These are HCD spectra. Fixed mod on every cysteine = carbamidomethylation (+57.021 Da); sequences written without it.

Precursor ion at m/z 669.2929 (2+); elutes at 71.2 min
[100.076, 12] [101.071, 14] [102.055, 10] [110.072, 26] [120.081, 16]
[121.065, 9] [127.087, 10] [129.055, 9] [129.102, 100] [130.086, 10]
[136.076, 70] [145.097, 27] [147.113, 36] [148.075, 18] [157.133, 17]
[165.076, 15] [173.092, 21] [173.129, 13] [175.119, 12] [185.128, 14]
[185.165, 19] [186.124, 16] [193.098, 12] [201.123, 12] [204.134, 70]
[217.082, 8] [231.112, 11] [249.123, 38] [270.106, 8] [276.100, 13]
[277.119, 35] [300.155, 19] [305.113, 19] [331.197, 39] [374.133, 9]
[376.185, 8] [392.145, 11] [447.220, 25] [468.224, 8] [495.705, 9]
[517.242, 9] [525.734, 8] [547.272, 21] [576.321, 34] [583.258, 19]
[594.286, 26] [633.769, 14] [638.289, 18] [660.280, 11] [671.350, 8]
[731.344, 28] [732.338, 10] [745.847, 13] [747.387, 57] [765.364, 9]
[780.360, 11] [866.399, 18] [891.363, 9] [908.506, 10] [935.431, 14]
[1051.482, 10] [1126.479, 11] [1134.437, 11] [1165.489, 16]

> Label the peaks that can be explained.
147.113 (y1 +K), 204.134 (y2 +G), 376.185 (y4 +GD), 447.220 (y5 +A), 594.286 (y6 +F), 731.344 (y7 +H), 935.431 (y9 +GF), 468.224 (y9²⁺), 525.734 (y10²⁺ +D), 1165.489 (y11 +D), 583.258 (y11²⁺), 633.769 (y12²⁺ +T), 173.092 (b2 +AT), 891.363 (b8), 1134.437 (b11 +AGD), 129.102 (y1-H2O), 130.086 (y1-NH3), 186.124 (y2-H2O), 270.106 (b3-H2O), 145.097 (a2), 660.280 (precursor-H2O²⁺), 110.072 (immonium H), 120.081 (immonium F)

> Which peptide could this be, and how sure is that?
ATDDGFHFAGDGK (99%)

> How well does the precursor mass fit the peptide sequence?
The deviation from the calculated m/z of 669.2915 is +2.1 ppm.

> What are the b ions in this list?
b2, b8 and b11.

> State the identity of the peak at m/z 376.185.
The ion at m/z 376.185 is y4, corresponding to the last 4 residues (GDGK), charge 1+.